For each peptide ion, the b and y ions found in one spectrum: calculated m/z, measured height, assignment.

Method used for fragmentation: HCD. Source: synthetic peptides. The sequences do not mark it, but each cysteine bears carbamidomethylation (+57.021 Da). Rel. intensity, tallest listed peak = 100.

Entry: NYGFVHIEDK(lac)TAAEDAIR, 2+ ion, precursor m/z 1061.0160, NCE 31
175.119  100 <y1> | 278.114  22 <b2> | 288.203  1 <y2> | 335.135  32 <b3> | 359.240  22 <y3>
474.267  16 <y4> | 482.203  24 <b4> | 581.272  15 <b5> | 603.310  14 <y5> | 674.347  26 <y6>
718.331  20 <b6> | 770.884  25 <y13²⁺> | 820.418  18 <y14²⁺> | 831.415  24 <b7> | 846.432  13 <y8>
922.463  32 <y16²⁺> | 960.457  6 <b8> | 1003.995  9 <y17²⁺> | 1046.548  67 <y9> | 1075.484  5 <b9>
1161.575  12 <y10> | 1275.600  3 <b10> | 1290.617  34 <y11> | 1376.648  5 <b11> | 1403.701  26 <y12>
1447.685  3 <b12> | 1518.722  1 <b13> | 1540.760  32 <y13> | 1639.829  4 <y14> | 1762.792  5 <b15>

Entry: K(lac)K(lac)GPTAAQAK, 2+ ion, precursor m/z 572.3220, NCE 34
147.113  7 <y1> | 218.150  35 <y2> | 328.684  1 <b5²⁺> | 343.695  1 <y7²⁺> | 346.208  7 <y3>
364.203  1 <b6²⁺> | 399.721  2 <b7²⁺> | 401.239  20 <b2> | 417.246  8 <y4> | 458.261  9 <b3>
463.751  1 <b8²⁺> | 472.264  4 <y9²⁺> | 488.283  6 <y5> | 499.269  1 <b9²⁺> | 555.314  1 <b4>
589.330  2 <y6> | 656.361  1 <b5> | 686.383  17 <y7> | 727.398  7 <b6> | 743.405  100 <y8>
798.436  4 <b7> | 926.494  2 <b8> | 943.521  19 <y9> | 997.531  1 <b9>

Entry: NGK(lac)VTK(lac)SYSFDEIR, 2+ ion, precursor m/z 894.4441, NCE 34
172.072  5 <b2> | 175.119  45 <y1> | 288.203  16 <y2> | 372.188  100 <b3> | 417.246  18 <y3>
430.230  5 <b7²⁺> | 471.256  5 <b4> | 532.273  6 <y4> | 679.341  8 <y5> | 766.373  14 <y6>
929.436  20 <y7> | 1016.468  48 <y8> | 1216.584  28 <y9> | 1317.632  68 <y10> | 1371.643  3 <b11>
1416.701  42 <y11>

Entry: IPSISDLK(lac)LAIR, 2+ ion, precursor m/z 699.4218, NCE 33
175.119  13 <y1> | 211.144  11 <b2> | 288.203  6 <y2> | 298.176  19 <b3> | 359.240  10 <y3>
411.260  2 <b4> | 472.324  13 <y4> | 494.295  1 <y8²⁺> | 498.292  1 <b5> | 550.837  1 <y9²⁺>
613.319  3 <b6> | 642.880  49 <y11²⁺> | 672.440  19 <y5> | 785.524  29 <y6> | 900.551  25 <y7>
926.519  2 <b8> | 987.583  100 <y8> | 1039.603  1 <b9> | 1100.667  35 <y9> | 1110.641  2 <b10>
1187.699  84 <y10> | 1284.752  21 <y11>

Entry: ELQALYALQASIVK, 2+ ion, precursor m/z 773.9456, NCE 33
147.113  15 <y1> | 243.134  13 <b2> | 246.181  16 <y2> | 359.265  5 <y3> | 371.193  28 <b3>
442.230  23 <b4> | 446.297  20 <y4> | 517.334  20 <y5> | 555.314  6 <b5> | 645.393  20 <y6>
758.477  32 <y7> | 789.414  2 <b7> | 829.514  49 <y8> | 992.578  100 <y9> | 1105.662  45 <y10>
1176.699  41 <y11> | 1304.757  7 <y12>

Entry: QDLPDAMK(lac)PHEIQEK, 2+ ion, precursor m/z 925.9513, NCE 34
147.113  15 <y1> | 244.093  58 <b2> | 357.177  37 <b3> | 404.214  6 <y3> | 517.298  12 <y4>
569.257  5 <b5> | 646.341  8 <y5> | 747.867  22 <y12²⁺> | 783.400  11 <y6> | 880.452  100 <y7>
1080.568  22 <y8> | 1211.609  11 <y9> | 1282.646  14 <y10> | 1397.673  11 <y11> | 1494.726  48 <y12>

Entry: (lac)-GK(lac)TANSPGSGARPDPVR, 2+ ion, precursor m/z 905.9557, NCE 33
175.119  19 <y1> | 330.166  8 <b2> | 371.240  100 <y3> | 431.214  5 <b3> | 554.797  2 <y11²⁺>
583.320  4 <y5> | 690.853  2 <y14²⁺> | 703.326  3 <b6> | 1228.592  3 <b12> | 1440.671  66 <b14>
1636.792  2 <b16>

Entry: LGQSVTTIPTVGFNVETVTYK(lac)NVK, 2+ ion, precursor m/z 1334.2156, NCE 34
171.113  29 <b2> | 299.171  68 <b3> | 360.224  42 <y3> | 386.203  25 <b4> | 485.272  29 <b5>
560.340  70 <y4> | 687.367  21 <b7> | 723.404  38 <y5> | 824.451  100 <y6> | 1024.567  33 <y8>
1153.610  21 <y9> | 1154.607  36 <b21²⁺> | 1252.678  18 <y10> | 1867.980  36 <y16>